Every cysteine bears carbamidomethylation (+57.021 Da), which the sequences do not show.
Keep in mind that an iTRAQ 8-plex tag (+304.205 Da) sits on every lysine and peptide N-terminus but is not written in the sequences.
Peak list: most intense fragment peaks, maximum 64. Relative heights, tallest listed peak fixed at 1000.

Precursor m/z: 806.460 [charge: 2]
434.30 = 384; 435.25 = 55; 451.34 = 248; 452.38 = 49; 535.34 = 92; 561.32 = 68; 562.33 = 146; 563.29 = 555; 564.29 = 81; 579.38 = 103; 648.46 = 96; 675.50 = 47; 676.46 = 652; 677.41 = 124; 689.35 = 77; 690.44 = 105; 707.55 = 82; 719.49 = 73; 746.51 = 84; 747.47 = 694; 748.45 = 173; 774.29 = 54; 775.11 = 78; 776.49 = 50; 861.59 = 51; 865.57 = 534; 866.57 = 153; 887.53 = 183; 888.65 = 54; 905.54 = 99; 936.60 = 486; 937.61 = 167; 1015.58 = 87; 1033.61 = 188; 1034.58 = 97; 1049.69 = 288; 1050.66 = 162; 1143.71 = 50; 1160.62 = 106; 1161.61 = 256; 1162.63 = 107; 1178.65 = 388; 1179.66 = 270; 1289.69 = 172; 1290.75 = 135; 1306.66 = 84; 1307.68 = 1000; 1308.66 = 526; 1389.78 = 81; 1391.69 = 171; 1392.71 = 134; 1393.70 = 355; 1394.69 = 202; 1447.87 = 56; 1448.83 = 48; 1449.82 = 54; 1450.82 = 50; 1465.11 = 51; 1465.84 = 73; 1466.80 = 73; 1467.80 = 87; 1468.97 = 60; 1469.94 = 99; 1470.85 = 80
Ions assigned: 451.34: y1, 579.38: y2, 707.55: y3, 865.57: y5, 936.60: y6, 1049.69: y7, 1178.65: y8, 434.30: b1, 563.29: b2, 676.46: b3, 747.47: b4, 905.54: b6, 1033.61: b7, 1161.61: b8, 561.32: y2-H2O, 562.33: y2-NH3, 690.44: y3-NH3, 1160.62: y8-H2O, 887.53: b6-H2O, 1015.58: b7-H2O, 1143.71: b8-H2O, 535.34: a2, 648.46: a3, 719.49: a4, 776.49: a5, 435.25: b1+i, 452.38: y1+i, 564.29: b2+i, 677.41: b3+i, 748.45: b4+i, 866.57: y5+i, 888.65: b6-H2O+i, 937.61: y6+i, 1034.58: b7+i, 1050.66: y7+i, 1162.63: b8+i, 1179.66: y8+i
What it could be:
1. EELAGTQQK: firm
PTMs: only the fixed ones
Chemical formula: C55[13C]14H118N18[15N]2O23
Theoretical neutral mass: 1610.9089 Da

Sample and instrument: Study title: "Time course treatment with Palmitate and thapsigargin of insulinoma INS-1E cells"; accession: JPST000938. The sample comes from Rattus rattus. Digestion protease: trypsin. The measurements used LTQ Orbitrap Velos as the mass spectrometer and CID for fragmentation. Low-resolution MS/MS; allow 0.5 m/z on fragment masses.